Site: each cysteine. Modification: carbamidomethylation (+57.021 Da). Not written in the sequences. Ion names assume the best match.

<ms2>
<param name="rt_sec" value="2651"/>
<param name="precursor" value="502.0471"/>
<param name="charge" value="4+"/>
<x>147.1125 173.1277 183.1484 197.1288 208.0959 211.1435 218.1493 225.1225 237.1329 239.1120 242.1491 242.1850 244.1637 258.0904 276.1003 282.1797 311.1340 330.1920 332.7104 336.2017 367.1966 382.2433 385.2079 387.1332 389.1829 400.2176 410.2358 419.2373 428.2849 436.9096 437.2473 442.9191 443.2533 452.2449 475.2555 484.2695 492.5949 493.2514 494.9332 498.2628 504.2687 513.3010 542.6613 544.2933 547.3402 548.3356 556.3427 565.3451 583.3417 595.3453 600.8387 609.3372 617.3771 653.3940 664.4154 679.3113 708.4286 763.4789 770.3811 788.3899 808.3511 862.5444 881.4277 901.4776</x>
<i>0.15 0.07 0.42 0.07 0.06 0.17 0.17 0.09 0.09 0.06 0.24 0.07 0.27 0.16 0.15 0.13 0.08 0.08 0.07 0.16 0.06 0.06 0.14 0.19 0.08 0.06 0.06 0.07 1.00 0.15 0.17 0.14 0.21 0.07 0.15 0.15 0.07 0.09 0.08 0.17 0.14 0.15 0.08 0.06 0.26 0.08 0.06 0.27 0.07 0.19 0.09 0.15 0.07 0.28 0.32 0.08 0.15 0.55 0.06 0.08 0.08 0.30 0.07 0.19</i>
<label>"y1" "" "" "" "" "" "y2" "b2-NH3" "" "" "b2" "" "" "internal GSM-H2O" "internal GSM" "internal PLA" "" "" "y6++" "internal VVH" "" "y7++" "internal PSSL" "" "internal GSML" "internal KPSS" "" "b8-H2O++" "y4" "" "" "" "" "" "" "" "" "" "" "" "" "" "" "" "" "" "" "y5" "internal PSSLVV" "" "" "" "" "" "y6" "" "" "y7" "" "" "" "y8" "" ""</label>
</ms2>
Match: LQGSMLKPSSLVVVHPLAK selected as M+1 (prob. 0.90)
PTMs: none
Monoisotopic mass: 2003.1602 Da
Share of listed intensity explained: 44%
From protein: Pro-epidermal growth factor (EGF, P01133)
Residues: 721-739
Precursor neutral mass: 2004.159 Da (M+1 peak)
Residues whose order the peaks leave open: L1-Q2, G3-L11, P16-L17

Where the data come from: Sample from Homo sapiens. Recorded for this sample: material: urine; method: MStern blot, Q Exactive, 75 min gradient, DDA. Peptides were produced with trypsin as the protease. Peptide fragmentation: HCD.